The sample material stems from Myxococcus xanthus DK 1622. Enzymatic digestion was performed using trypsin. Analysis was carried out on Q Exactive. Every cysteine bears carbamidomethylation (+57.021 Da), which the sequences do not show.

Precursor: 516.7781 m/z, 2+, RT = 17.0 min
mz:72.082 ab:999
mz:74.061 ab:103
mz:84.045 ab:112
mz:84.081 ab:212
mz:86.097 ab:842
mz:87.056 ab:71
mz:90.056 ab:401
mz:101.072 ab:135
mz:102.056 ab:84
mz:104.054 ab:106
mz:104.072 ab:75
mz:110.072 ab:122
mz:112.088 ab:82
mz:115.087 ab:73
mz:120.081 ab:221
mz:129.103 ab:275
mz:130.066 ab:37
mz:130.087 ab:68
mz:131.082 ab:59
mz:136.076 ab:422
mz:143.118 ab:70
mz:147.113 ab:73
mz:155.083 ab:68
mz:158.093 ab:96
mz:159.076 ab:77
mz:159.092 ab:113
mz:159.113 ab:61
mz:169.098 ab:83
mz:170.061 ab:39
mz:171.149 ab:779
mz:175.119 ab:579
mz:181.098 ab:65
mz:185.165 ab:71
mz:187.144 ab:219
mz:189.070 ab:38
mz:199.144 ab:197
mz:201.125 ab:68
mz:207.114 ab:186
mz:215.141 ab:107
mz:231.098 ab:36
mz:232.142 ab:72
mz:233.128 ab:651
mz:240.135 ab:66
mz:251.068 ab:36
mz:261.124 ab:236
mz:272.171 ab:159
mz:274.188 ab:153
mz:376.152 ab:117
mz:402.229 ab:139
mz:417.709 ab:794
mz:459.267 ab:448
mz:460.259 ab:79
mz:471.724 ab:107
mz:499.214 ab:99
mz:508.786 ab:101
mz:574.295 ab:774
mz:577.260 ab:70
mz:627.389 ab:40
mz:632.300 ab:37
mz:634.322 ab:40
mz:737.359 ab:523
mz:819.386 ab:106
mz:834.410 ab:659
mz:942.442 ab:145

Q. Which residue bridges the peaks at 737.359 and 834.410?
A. The peaks are 97.051 apart, matching proline (P) with residue mass 97.053.

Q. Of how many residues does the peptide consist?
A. 10 residues long.

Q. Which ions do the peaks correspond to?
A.
175.119: y1
737.359: y7
834.410: y8
417.709: y8++
199.144: b2
158.093: y1-NH3
171.149: a2
233.128: internal PY-CO
261.124: internal PY
376.152: internal PYD
72.082: imm(V)
112.088: imm(R-NH3)
136.076: imm(Y)

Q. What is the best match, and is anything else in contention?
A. VVPYDGGVAR (firm, 98%)

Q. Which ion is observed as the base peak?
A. m/z 72.082 = imm(V); the immonium ion of valine.

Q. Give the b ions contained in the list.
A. b2.

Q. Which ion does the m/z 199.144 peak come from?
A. m/z 199.144 is assigned as b2, that is, the first 2 residues (VV), charge 1+.